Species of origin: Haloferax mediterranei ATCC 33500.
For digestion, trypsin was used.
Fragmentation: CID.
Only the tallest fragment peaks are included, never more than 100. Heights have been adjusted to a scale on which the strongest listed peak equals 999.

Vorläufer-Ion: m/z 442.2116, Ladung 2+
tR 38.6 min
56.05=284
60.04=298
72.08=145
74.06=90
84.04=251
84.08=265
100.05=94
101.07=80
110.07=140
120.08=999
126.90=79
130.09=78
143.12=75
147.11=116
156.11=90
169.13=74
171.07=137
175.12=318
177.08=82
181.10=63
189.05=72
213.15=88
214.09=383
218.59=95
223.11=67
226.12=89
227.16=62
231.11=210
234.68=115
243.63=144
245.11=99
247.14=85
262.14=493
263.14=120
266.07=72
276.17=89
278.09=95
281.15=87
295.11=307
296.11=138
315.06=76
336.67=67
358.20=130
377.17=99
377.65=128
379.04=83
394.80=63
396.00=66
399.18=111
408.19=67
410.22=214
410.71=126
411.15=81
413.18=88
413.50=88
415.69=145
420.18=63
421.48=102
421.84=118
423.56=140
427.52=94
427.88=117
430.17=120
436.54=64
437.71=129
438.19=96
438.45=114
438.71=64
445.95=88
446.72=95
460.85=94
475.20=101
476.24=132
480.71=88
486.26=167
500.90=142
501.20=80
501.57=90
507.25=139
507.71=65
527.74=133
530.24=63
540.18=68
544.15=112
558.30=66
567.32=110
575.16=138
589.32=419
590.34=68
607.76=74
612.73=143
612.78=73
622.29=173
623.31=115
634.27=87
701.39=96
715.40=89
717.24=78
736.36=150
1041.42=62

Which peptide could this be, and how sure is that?
FM[+15.9949]LVDDK 0.90

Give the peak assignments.
immonium V 72.08, immonium K-NH3 84.08, immonium F 120.08, y_1-NH3 130.09, y_1 147.11, b_2-CH4SO 231.11, y_2-NH3 245.11, y_2 262.14, b_2 295.11, y_3 377.17, b_3 408.19, y_4 476.24, b_4 507.25, y_5 589.32, b_5 622.29, y_6 736.36

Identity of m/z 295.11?
Ion b_2 is the peak at m/z 295.11: the first 2 residues (FM), charge 1+.